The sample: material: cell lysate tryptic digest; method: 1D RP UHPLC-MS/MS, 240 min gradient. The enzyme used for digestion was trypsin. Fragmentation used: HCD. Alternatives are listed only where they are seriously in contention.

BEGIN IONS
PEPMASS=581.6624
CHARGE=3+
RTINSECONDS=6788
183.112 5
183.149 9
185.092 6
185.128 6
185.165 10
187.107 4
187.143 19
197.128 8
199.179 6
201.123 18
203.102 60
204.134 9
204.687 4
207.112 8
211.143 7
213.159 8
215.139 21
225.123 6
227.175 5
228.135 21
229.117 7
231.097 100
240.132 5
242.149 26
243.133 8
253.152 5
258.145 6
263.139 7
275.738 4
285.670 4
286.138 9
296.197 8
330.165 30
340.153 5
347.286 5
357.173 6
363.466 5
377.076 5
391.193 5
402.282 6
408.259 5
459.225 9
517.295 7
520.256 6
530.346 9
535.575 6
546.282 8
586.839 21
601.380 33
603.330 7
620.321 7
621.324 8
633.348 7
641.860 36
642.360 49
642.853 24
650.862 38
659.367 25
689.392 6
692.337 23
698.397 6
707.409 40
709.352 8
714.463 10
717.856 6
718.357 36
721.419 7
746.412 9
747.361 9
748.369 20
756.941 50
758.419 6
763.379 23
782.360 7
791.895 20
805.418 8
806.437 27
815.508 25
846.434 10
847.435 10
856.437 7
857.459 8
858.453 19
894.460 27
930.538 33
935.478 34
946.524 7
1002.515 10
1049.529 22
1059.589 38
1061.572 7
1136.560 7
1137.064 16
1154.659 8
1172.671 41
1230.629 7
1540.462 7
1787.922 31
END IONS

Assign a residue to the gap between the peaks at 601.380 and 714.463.
With a residue mass of 113.084, leucine or isoleucine (L/I) matches the gap of 113.083.

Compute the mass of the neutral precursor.
1741.965 Da = 3 × (m/z − 1.00728).

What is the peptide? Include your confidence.
- TEVIQLEDTLAQVRK: very strong, 99%

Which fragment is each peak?
231.097 = b2, 203.102 = a2, 756.941 = y13++, 642.360 = y11-NH3++, 1172.671 = y10, 707.409 = y12++, 1059.589 = y9, 650.862 = y11++, 641.860 = y11-H2O++, 930.538 = y8, 601.380 = y5, 330.165 = b3, 242.149 = internal IQ, 815.508 = y7, 215.139 = internal TL, 586.839 = y10++, 228.135 = internal QV, 187.143 = internal TL-CO, 201.123 = internal EV-CO, 185.165 = internal VI-CO, 714.463 = y6, 530.346 = y4, 1154.659 = y10-H2O, 243.133 = internal LE, 213.159 = internal VI, 197.128 = internal TL-H2O, 229.117 = internal EV, 698.397 = y12-H2O++, 185.128 = internal LA, 225.123 = internal LE-H2O, 402.282 = y3, 408.259 = y7++

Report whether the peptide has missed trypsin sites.
1 missed: after R14.

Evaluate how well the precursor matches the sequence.
Referenced to the computed m/z of 581.6597, the error is +4.6 ppm.